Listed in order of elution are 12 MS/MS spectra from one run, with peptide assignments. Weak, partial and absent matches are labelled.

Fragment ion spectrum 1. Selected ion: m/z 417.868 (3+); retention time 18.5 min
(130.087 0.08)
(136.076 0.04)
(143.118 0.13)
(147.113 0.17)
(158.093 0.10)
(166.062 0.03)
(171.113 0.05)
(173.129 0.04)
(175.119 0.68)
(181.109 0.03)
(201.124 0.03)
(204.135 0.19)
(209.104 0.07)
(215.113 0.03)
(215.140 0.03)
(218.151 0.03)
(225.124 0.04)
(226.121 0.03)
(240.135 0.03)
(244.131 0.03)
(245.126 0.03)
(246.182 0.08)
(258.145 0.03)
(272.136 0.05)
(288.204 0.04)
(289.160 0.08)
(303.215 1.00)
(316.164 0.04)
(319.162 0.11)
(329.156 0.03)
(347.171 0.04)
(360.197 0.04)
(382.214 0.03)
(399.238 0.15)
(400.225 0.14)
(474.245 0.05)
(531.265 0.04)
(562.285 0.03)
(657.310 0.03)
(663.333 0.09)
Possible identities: {"AHGSLES[Dehydrated]GGGGAGGR": "70%", "AHGS[Dehydrated]LESGGGGAGGR": "10%", "AHGSLE[Dehydrated]SGGGGAGGR": "10%"}
Species: Bombyx mori
Explained peaks under the best match:
y1-NH3: 158.093
y1: 175.119
a2: 181.109
b2: 209.104
y2-NH3: 215.113
GSL-H2O internal: 240.135
GSL internal: 258.145
y3-NH3: 272.136
y3: 289.160
y9^2: 329.156
y4: 360.197
y6: 474.245
y7: 531.265
y9: 657.310

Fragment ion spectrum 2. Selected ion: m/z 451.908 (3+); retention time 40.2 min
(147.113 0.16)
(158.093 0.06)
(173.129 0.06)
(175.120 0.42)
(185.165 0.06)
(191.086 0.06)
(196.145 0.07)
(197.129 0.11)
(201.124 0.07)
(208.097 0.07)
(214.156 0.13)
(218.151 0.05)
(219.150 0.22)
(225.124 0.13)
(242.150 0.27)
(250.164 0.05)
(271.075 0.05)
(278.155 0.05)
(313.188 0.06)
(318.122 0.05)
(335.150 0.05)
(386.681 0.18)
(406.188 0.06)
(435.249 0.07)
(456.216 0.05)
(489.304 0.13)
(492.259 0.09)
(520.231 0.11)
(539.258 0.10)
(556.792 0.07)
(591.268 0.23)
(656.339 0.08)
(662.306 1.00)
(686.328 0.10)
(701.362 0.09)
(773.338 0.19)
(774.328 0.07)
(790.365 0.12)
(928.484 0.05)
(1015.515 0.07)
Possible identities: {"QLPSGGLN[Deamidated]GRPEK": "60%"}
Explained peaks:
y1: 147.113
a2: 214.156
b2-NH3: 225.124
b2: 242.150
y11^2: 556.792
y6: 701.362
y9: 928.484
y10: 1015.515

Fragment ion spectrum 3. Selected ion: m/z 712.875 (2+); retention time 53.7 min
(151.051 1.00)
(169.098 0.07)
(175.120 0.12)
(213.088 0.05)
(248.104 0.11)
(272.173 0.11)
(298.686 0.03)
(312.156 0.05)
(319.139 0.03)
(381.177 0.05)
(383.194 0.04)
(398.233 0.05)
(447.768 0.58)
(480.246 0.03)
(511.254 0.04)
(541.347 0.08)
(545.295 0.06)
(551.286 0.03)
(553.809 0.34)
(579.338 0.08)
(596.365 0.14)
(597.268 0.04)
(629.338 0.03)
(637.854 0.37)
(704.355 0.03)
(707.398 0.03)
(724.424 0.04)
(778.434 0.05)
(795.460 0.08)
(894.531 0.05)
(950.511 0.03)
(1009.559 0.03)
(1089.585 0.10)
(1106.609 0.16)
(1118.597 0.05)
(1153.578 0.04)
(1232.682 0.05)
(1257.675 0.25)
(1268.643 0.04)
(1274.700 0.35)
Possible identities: unknown

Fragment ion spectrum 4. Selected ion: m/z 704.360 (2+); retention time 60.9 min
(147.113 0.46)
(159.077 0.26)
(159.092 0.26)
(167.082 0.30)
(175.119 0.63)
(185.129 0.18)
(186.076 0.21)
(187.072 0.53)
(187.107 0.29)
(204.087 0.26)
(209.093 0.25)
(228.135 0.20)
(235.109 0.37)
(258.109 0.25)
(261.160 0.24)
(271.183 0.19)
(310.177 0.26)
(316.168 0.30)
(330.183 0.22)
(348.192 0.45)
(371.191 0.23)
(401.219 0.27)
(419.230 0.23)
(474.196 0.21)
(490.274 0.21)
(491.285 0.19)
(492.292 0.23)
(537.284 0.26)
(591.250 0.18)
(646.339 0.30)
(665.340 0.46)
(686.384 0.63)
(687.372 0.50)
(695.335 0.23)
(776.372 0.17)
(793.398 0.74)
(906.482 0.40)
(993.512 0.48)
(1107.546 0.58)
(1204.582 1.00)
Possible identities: {"GELNSLQQNTFR at M+1": "99%"}
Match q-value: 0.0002 | Species: Bombyx mori | Order not fixed by the main ion series: G1-E2, L3-N4, N9-F11
Explained peaks:
a2: 159.077
y1: 175.119
b2: 187.072
y4: 537.284
y5: 665.340
y6-NH3: 776.372
y6: 793.398
y7: 906.482
y8: 993.512

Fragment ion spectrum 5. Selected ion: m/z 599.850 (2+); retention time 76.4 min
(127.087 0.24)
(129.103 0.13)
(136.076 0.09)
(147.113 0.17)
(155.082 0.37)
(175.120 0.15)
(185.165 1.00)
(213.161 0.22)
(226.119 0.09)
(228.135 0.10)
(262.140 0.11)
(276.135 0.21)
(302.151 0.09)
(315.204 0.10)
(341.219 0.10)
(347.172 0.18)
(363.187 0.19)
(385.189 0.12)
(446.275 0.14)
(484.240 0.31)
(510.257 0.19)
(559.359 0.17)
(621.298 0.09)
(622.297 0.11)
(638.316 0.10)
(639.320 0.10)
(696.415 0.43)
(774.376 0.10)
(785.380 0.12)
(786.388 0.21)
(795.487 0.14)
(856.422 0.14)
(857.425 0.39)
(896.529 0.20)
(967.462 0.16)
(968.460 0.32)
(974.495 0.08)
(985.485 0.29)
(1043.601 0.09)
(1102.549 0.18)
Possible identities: {"GPFTVHITGLR at M+1": "90%"}
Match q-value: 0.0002 | Species: Bombyx mori | Order not fixed by the main ion series: G1-P2, T8-L10
Explained peaks:
a2: 127.087
b2: 155.082
y1: 175.120
b3: 302.151
b4-H2O: 385.189
y4: 446.275
y5: 559.359
b6: 639.320
y6: 696.415
y7: 795.487
y8: 896.529
y9: 1043.601

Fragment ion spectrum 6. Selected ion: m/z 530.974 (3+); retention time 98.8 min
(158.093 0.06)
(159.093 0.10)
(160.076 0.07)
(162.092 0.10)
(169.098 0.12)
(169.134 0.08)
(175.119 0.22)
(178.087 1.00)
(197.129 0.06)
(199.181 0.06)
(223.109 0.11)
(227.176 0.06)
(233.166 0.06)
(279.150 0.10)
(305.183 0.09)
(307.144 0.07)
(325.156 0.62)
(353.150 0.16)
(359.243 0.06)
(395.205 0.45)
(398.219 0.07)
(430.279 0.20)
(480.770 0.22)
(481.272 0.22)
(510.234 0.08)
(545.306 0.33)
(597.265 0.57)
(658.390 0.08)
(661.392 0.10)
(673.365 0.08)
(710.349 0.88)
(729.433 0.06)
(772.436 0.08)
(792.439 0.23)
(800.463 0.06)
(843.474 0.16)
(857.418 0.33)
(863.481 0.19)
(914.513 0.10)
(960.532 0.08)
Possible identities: {"EPLLHTVAALDALAR at M+1": "99%"}
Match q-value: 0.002 | Order not fixed by the main ion series: E1-V7, L13-A14
Explained peaks:
y1-NH3: 158.093
y1: 175.119
y3: 359.243
y4: 430.279
y5: 545.306
y6: 658.390
b6-H2O: 673.365
y7: 729.433
b7-H2O: 772.436
y8: 800.463
b8-H2O: 843.474
b9-H2O: 914.513

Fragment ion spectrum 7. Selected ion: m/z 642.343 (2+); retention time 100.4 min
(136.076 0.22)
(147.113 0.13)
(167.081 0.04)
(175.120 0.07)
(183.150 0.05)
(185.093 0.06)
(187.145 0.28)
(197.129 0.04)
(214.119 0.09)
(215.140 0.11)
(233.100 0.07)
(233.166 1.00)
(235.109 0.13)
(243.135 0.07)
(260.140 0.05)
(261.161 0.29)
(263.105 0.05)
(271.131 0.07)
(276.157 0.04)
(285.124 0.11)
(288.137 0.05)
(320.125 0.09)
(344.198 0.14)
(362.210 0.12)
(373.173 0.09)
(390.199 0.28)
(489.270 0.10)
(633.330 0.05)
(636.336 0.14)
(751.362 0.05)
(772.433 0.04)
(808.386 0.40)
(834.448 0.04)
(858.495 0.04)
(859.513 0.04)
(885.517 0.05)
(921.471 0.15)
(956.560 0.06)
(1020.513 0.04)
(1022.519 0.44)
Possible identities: {"FITLGDFVNEK at M+1": "99%"}
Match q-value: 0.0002 | Species: Bombyx mori | Order not fixed by the main ion series: F1-I2
Explained peaks:
y1: 147.113
IT-CO internal: 187.145
IT-H2O internal: 197.129
VN internal: 214.119
IT internal: 215.140
a2: 233.166
DF-CO internal: 235.109
b2: 261.161
DF internal: 263.105
y2: 276.157
GDF internal: 320.125
b3-H2O: 344.198
b3: 362.210
y3-NH3: 373.173
y3: 390.199
y4: 489.270
parent-NH3^2: 633.330
y5: 636.336
y6: 751.362
y7: 808.386
y8: 921.471
y9: 1022.519

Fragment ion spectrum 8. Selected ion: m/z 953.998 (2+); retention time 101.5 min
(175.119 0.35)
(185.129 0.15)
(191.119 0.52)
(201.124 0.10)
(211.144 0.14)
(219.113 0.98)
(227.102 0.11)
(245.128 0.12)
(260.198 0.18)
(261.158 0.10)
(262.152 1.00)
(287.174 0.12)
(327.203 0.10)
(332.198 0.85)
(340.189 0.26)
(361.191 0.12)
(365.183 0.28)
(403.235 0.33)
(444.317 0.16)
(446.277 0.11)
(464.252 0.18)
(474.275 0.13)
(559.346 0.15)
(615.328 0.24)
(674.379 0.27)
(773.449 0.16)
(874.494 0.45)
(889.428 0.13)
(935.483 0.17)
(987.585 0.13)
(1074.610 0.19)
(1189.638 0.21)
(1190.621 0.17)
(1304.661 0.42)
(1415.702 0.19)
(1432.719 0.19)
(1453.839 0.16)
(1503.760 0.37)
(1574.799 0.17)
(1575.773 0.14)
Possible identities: {"AFLAAQDDSITVDDAILK at M+1": "99%"}
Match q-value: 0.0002 | Order not fixed by the main ion series: A1-F2, A15-I16, L17-K18
Explained peaks:
LA internal: 185.129
a2: 191.119
SI internal: 201.124
b2: 219.113
y2: 260.198
b3: 332.198
b4: 403.235
y4: 444.317
a5: 446.277
b5: 474.275
y5: 559.346
y6: 674.379
y7: 773.449
y8: 874.494
y9: 987.585
y10: 1074.610
y11: 1189.638
y12: 1304.661
y13-NH3: 1415.702
y13: 1432.719
y14: 1503.760
y15: 1574.799

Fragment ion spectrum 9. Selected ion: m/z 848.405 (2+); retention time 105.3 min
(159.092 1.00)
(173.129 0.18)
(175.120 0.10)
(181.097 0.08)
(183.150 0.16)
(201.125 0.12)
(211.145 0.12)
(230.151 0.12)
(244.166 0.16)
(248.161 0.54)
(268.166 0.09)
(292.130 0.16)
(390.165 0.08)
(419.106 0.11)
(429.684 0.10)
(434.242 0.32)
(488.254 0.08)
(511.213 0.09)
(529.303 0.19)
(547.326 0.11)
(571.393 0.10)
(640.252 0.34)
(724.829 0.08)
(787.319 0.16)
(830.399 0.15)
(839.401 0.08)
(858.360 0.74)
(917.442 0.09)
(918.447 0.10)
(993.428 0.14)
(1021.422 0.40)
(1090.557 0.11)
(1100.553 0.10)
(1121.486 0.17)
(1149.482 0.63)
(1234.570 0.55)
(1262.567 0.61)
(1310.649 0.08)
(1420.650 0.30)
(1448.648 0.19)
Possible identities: {"RNTMDFAYQLWTK with a sodium ion in place of a proton (+21.982 Da) (unlocalised)": "90%"}
Explained peaks:
Imm-W: 159.092
y2-H2O: 230.151
y2: 248.161
YQ internal: 292.130
b7^2: 429.684
y3: 434.242
b8^2: 511.213
y4: 547.326
b5: 640.252
b11^2: 724.829
b6: 787.319
parent-H2O^2: 839.401
b7: 858.360
a8: 993.428
b8: 1021.422
a9: 1121.486
b9: 1149.482
a10: 1234.570
b10: 1262.567
a11: 1420.650
b11: 1448.648

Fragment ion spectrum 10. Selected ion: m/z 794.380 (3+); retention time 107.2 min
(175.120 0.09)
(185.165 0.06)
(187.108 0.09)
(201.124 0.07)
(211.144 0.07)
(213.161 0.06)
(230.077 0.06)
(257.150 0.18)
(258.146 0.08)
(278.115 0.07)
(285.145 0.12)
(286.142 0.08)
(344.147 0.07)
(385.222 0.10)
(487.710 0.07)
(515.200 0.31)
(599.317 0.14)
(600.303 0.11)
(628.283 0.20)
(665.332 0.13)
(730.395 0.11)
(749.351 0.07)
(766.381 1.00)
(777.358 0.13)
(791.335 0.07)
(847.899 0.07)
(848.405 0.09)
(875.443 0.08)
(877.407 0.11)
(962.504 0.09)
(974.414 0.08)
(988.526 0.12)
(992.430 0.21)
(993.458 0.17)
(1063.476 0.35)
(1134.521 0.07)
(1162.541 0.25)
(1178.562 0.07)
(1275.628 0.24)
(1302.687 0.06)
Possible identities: {"[Carbamyl]-LEDDLYNSILVADYDHSVEK": "35%"}
Explained peaks:
a2: 258.146
b2: 286.142
DDL internal: 344.147
y5: 599.317
y7: 877.407
y8: 992.430
y9: 1063.476
y10: 1162.541
y11: 1275.628

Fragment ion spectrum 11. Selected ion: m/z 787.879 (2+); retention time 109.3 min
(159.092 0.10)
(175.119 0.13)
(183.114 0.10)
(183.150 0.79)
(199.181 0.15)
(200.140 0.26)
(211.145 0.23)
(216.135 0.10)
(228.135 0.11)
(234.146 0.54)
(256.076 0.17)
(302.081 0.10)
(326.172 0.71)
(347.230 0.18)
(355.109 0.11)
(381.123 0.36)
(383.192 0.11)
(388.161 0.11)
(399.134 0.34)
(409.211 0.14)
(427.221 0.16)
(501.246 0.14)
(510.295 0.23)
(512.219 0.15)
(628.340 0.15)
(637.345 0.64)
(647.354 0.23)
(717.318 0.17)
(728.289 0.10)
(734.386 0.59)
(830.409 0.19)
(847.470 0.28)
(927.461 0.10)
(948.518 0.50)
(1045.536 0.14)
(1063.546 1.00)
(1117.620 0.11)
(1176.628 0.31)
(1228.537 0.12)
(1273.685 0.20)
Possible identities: {"C[Pyro-carbamidomethyl]GTPLDTISHYLSK": "70%"}
Explained peaks:
PL-CO internal: 183.150
PL internal: 211.145
y2-H2O: 216.135
y2: 234.146
b3: 302.081
PLD internal: 326.172
y3: 347.230
b4-H2O: 381.123
SHY internal: 388.161
b4: 399.134
TPLD internal: 427.221
ISHY internal: 501.246
y4: 510.295
b5: 512.219
y11-H2O^2: 628.340
y11^2: 637.345
y5: 647.354
b7: 728.289
y6: 734.386
y7: 847.470
y8: 948.518
y9-H2O: 1045.536
y9: 1063.546
y10: 1176.628
b11: 1228.537
y11: 1273.685

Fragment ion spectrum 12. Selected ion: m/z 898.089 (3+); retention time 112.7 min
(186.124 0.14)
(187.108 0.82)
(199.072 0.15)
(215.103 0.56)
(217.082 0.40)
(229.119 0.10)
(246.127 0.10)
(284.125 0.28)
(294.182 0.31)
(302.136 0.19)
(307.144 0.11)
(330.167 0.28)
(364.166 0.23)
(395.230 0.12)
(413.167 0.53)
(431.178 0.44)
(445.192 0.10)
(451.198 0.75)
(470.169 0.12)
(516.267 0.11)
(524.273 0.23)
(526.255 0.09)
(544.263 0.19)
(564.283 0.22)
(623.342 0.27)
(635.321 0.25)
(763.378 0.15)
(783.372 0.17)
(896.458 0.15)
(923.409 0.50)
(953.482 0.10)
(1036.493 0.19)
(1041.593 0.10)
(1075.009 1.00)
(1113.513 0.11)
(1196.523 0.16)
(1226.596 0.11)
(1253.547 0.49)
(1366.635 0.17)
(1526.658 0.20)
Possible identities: {"DVSELPPVTEVC[Carbamidomethyl]LGC[Carbamidomethyl]IC[Carbamidomethyl]QAISGC[Carbamidomethyl]K": "99%"}
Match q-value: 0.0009 | Species: Bombyx mori | Order not fixed by the main ion series: D1-V2, P6-V11, C23-K24
Explained peaks:
a2: 187.108
SE-H2O internal: 199.072
b2: 215.103
SE internal: 217.082
EV internal: 229.119
b3-H2O: 284.125
PPV internal: 294.182
b3: 302.136
y2: 307.144
SEL internal: 330.167
y3: 364.166
PPVT internal: 395.230
b4-H2O: 413.167
b4: 431.178
y4: 451.198
a5: 516.267
PPVTE internal: 524.273
b5-H2O: 526.255
b5: 544.263
y5: 564.283
PPVTEV internal: 623.342
y6: 635.321
y7: 763.378
y8: 923.409
y9: 1036.493
y19^2: 1075.009
y10: 1196.523
y11: 1253.547
y12: 1366.635
y13: 1526.658

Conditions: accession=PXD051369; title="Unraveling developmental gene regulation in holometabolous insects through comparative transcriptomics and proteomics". Material from Bombyx mori was analysed. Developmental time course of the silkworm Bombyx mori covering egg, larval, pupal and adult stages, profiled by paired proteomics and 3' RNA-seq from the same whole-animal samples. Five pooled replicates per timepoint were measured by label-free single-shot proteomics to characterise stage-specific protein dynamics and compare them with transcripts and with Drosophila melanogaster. Experimental condition: material: whole animal; time: pupa, day 3 post-pupation; stage: pupa. The digestion used trypsin. Peptides were fragmented with HCD and the spectra were recorded on Orbitrap Exploris 480.